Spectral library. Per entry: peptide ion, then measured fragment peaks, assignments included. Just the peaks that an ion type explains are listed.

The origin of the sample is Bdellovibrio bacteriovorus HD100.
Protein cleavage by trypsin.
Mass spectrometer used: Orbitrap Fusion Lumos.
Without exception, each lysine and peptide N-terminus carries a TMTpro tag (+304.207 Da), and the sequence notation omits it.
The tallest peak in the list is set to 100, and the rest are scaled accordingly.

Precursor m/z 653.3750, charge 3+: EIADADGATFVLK
120.080 (28) = F immonium
187.071 (11) = internal AD
212.102 (11) = internal GAT-18
221.128 (6) = internal TF-28
230.113 (4) = internal GAT
244.092 (6) = internal ADG
249.123 (6) = internal TF
302.097 (7) = internal DAD
305.214 (7) = tag ion
359.117 (5) = internal DADG
373.134 (4) = internal ADAD
434.258 (17) = b1
451.320 (83) = y1
547.340 (32) = b2
564.403 (100) = y2
618.378 (41) = b3
663.473 (42) = y3
733.404 (64) = b4
804.441 (25) = b5
810.541 (15) = y4
911.583 (5) = y5
919.469 (28) = b6
976.488 (30) = b7
1019.529 (7) = a8
1047.526 (15) = b8
1130.562 (31) = b9-18
1148.577 (7) = b9
Confidence in the match: very high, 99%

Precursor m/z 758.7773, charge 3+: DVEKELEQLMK
305.214 (22) = tag ion
420.242 (54) = b1
451.320 (100) = y1
519.309 (18) = b2
540.830 (12) = b4^2+
582.361 (79) = y2
605.352 (61) = b5^2+
648.349 (32) = b3
661.894 (46) = b6^2+
695.444 (45) = y3
726.414 (64) = b7^2+
752.774 (21) = precursor-18^3+
790.445 (98) = b8^2+
806.475 (13) = y4-17
813.988 (18) = y8^2+
823.502 (39) = y4
846.986 (62) = b9^2+
878.512 (10) = y9^2+
912.508 (29) = b10^2+
928.043 (28) = y10^2+
952.544 (34) = y5
1194.678 (16) = y7
1209.703 (12) = b5
1451.813 (12) = b7
1579.883 (13) = b8
Confidence in the match: very high, 99%